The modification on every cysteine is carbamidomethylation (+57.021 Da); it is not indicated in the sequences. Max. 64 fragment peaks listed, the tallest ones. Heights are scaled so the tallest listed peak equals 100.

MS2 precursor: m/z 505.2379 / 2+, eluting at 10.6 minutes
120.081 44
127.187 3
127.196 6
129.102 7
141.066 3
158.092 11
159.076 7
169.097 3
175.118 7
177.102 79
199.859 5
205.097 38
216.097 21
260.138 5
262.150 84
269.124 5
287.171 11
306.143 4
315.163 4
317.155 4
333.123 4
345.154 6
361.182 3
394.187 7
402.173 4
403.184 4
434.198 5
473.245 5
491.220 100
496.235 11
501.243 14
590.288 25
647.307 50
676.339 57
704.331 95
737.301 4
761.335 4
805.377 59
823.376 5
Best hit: GFTGGVGGDSR
Confidence: almost certain, 99%
Other possibilities: none in contention
Mods: none
Bond coverage: 8 of 10
Order not fixed by the main ion series: G1-F2, G8-D9
Interpreted peaks: 175.118 is y1 +R, 262.150 is y2 +S, 434.198 is y4 +GD, 491.220 is y5 +G, 590.288 is y6 +V, 647.307 is y7 +G, 704.331 is y8 +G, 805.377 is y9 +T, 205.097 is b2 +GF, 306.143 is b3 +T, 158.092 is y1-NH3, 394.187 is y9-H2O²⁺, 345.154 is b4-H2O, 402.173 is b5-H2O, 501.243 is b6-H2O, 177.102 is a2, 496.235 is parent-H2O²⁺, 141.066 is TG-H2O internal, 159.076 is TG internal, 216.097 is TGG internal, 315.163 is TGGV internal, 120.081 is immonium F

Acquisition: enzyme=trypsin. Ion dissociation was performed by HCD.